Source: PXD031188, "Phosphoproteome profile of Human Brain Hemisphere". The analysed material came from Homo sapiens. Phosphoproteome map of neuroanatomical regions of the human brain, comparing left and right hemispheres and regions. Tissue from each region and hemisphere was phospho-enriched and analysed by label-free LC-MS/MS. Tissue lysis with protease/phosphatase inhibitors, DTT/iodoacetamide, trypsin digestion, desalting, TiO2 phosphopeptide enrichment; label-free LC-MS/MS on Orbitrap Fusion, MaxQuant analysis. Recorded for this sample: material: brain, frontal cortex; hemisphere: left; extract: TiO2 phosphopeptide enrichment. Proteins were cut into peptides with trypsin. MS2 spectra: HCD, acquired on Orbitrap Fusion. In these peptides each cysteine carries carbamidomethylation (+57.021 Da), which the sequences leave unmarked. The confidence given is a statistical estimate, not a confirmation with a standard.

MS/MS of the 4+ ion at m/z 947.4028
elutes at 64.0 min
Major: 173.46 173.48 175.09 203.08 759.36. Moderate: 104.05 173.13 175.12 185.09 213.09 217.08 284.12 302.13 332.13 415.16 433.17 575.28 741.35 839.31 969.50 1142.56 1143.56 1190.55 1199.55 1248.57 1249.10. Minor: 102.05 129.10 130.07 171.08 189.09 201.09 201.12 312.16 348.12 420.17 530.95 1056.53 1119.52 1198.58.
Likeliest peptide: MAETVDTS[+79.9663]EMVNGATEQRTSS[+79.9663]KESSPIPSPTSDR selected as M+1
Assignment confidence: 0.10
Alternative assignments: MAETVDTSEMVNGATEQRTS[+79.9663]S[+79.9663]KESSPIPSPTSDR selected as M+1, probability 0.10; MAETVDTS[+79.9663]EMVNGATEQRTS[+79.9663]SKESSPIPSPTSDR selected as M+1, probability 0.05; MAETVDTSEMVNGAT[+79.9663]EQRTSS[+79.9663]KESSPIPSPTSDR selected as M+1, probability 0.05; something unlisted, probability 0.70
The site of the modification is ambiguous.
Precursor neutral mass: 3785.582 Da (M+1 peak)
Fragment matches for the first candidate:
mz,ion
102.05,Imm-E
104.05,Imm-M
171.08,int(TS-H2O)
173.13,int(TV-CO)
175.09,a2
175.12,y1
185.09,int(SP)
189.09,int(TS)
201.09,int(AE)
201.12,int(TV)
203.08,b2
217.08,int(DT)
284.12,int(AET-H2O)
302.13,int(AET)
332.13,b3
415.16,b4-H2O
433.17,b4
575.28,y5
741.35,y7-H2O
759.36,y7
969.50,y9
1056.53,y10
1143.56,y11
1190.55,y22-H2O++
1199.55,y22++